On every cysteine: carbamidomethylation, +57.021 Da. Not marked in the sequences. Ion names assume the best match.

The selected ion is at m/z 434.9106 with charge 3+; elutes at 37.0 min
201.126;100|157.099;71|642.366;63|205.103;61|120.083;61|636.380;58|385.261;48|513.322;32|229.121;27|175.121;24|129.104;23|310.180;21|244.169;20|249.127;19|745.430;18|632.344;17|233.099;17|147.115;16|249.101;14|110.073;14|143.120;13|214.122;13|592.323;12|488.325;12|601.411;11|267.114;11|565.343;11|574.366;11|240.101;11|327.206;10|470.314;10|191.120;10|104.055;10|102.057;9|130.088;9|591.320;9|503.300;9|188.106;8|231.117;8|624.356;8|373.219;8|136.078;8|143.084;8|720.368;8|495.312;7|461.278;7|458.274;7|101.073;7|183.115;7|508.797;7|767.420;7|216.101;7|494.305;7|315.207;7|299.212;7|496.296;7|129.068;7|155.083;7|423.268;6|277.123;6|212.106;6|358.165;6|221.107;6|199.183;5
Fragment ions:
| m/z | ion |
|---|---|
| 102.057 | imm E |
| 175.121 | y1 |
| 188.106 | a2 |
| 216.101 | b2 |
| 373.219 | y6++ |
| 458.274 | y8++ |
| 503.300 | y4 |
| 508.797 | y9++ |
| 632.344 | y5 |
| 745.430 | y6 |
Top candidate: NTATGILEEAKR [probable]
PTMs: none
Calculated mass: 1301.6939 Da
Bond coverage: 7 of 11
Source protein: Ribonuclease Y (rny, A0AAW9JNU4)
Location: 36-47
Observed mass: 1301.710 Da
Residues whose order the peaks leave open: N1-T2, G5-I6, E9-K11
Probable co-eluting peptide: TMAAALYK (2+, m/z 434.74): y1 147.115, b2 233.099, y2 310.180, y3 423.268, y4 494.305, y5 565.343, y6 636.380, y7 767.420

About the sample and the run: Recorded for this sample: material: bacterial cells; medium: meat simulation medium; time: exponential growth phase. The protease here was trypsin. The mass spectrometer used was Q Exactive HF-X, with HCD as the fragmentation method.